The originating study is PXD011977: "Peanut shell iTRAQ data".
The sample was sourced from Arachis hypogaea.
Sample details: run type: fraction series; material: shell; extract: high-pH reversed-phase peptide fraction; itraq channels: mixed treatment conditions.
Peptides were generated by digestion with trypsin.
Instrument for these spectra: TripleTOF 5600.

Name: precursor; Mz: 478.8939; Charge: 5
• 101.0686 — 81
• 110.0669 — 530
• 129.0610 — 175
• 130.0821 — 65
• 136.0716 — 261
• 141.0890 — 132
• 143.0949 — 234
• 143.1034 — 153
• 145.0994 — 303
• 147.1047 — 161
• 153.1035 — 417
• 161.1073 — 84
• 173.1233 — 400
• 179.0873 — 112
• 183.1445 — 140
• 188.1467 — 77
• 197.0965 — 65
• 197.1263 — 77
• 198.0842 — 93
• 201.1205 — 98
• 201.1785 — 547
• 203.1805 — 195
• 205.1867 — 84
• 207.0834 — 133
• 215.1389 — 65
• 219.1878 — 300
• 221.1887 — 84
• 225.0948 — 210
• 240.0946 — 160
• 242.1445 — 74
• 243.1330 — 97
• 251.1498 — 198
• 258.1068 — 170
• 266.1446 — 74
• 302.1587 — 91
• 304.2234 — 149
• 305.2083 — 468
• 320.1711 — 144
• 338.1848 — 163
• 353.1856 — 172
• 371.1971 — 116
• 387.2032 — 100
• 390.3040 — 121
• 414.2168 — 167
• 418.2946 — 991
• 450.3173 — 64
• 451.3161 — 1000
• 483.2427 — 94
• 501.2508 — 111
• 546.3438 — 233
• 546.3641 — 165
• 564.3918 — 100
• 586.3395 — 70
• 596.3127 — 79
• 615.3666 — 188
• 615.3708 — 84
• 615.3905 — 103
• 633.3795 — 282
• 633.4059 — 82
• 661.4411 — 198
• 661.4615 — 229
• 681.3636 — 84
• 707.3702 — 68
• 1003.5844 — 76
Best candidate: (+304.21)-IQSLEQIYLHSLPIK(+304.21)
Confidence in the match: 99%
PTMs: an iTRAQ 8-plex tag on the N-terminus and an iTRAQ 8-plex tag on K15
Formula: C97[13C]14H184N26[15N]2O29
Calculated mass: 2389.4194 Da
Bonds covered: 7 of 14
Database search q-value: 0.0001
Species: Arachis hypogaea
Order not fixed by the main ion series: L4-Q6, I7-L12
Ions assigned: y1+ at 451.3161, b1+ at 418.2946, b3+ at 633.3795, y3+ at 661.4615, b2+ at 546.3641, a1+ at 390.3040, y2+ at 564.3918, b3-H2O+ at 615.3708, b6+ at 1003.5844